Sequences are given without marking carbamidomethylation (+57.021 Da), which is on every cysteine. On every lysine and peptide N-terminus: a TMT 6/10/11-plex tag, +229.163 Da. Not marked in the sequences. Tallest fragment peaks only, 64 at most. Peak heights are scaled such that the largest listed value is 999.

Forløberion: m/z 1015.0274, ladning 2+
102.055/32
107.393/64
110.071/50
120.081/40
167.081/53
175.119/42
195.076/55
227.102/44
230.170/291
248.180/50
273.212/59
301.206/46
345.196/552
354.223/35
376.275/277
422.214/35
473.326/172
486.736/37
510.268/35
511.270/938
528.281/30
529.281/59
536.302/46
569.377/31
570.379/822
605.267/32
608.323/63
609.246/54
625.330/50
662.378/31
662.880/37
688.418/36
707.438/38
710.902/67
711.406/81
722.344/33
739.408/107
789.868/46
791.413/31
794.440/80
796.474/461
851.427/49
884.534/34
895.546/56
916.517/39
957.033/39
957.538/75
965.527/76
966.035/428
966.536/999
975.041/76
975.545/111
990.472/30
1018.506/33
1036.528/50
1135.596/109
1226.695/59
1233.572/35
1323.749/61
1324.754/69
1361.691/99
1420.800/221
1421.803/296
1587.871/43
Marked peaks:
y1 376.275
y2 473.326
y3 570.379
y5 796.474
y6 895.546
y9 1226.695
y10 1323.749
y10(2+) 662.378
y11 1420.800
y11(2+) 710.902
b1 345.196
b3 609.246
b9 1233.572
b3-98 511.270
b4-98 608.323
b8-98 1036.528
b9-98 1135.596
b11-98 1361.691
parent-98(2+) 966.035
int PE 227.102
int PPSFV 528.281
int PPPSFV 625.330
imm(E) 102.055
imm(F) 120.081
tag ion 230.170
y10(2+) M+1 662.880
y11(2+) M+1 711.406
y10 M+1 1324.754
y11 M+1 1421.803
Putative peptide: DPS(+79.97)PPPSFVPEPPK - 99%
Mods: phosphorylation on S3; Calculated mass: 2028.0375 Da; Mass error: +1.4 ppm; Share of listed intensity explained: 67%; Backbone bonds with an ion: 9 of 13; Organism: Danio rerio; Precursor neutral mass: 2028.040 Da; Order not shown by the fragments: P2-S3, P6-F8, P10-E11

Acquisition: Sample: Danio rerio. Sample conditions: material: liver; extract: IMAC phosphopeptide enrichment; tmt mix: wild type and elovl6 knockout livers. Proteolysis was carried out with trypsin. The mass spectrometer used was Q Exactive Plus, with HCD as the fragmentation method.